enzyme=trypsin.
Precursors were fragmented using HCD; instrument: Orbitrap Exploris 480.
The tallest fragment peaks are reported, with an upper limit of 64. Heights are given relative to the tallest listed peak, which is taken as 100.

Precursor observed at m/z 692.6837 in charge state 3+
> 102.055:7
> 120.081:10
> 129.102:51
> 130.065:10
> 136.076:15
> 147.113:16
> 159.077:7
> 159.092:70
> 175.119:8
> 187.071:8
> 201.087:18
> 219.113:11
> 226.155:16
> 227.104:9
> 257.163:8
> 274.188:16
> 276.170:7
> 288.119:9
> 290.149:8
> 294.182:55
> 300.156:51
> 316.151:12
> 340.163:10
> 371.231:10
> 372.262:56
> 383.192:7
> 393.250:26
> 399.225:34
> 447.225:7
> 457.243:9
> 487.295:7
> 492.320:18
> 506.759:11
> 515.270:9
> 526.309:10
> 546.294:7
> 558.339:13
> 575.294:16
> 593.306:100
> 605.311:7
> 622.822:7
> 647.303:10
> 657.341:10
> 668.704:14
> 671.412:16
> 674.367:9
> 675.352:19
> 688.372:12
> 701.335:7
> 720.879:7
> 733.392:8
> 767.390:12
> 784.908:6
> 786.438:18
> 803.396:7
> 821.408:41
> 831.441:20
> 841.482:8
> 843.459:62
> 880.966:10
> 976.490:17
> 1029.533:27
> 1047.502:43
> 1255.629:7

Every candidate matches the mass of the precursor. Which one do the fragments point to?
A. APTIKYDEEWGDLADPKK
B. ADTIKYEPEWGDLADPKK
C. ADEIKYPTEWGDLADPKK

It's B: ADTIKYEPEWGDLADPKK. The matched b and y ions number 9 for A, 13 for B and 11 for C.

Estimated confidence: 99%
Fragment ions:
102.055,imm. E
129.102,y1-H2O+
136.076,imm. Y
147.113,y1+
159.077,a2+
159.092,imm. W
187.071,b2+
288.119,b3+
300.156,int DLA
372.262,y3+
383.192,b4-H2O+
487.295,y4+
506.759,y9-NH3++
515.270,y9++
671.412,y6+
786.438,y7+
803.396,b7-H2O+
821.408,b7+
843.459,y8+
1029.533,y9+
1047.502,b9+
1255.629,y11+